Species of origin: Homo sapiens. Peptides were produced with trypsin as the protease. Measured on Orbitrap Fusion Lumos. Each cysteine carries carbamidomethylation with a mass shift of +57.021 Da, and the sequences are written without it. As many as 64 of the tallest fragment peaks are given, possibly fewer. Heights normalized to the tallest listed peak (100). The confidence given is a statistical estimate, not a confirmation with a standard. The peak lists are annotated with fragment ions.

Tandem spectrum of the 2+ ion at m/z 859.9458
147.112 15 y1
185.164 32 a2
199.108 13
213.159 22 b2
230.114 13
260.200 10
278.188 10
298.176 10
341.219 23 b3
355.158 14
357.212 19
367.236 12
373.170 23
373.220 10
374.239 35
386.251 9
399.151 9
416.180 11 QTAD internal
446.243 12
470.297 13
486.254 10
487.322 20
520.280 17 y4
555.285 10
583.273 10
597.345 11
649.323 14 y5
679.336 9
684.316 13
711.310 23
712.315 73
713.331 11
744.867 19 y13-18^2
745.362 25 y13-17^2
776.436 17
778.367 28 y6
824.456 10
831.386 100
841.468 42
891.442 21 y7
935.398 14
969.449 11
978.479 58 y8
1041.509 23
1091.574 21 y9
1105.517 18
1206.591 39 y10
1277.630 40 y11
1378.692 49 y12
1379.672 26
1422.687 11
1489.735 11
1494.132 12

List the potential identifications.
VLQTADISIEEMIEK
Estimated probability: 0.99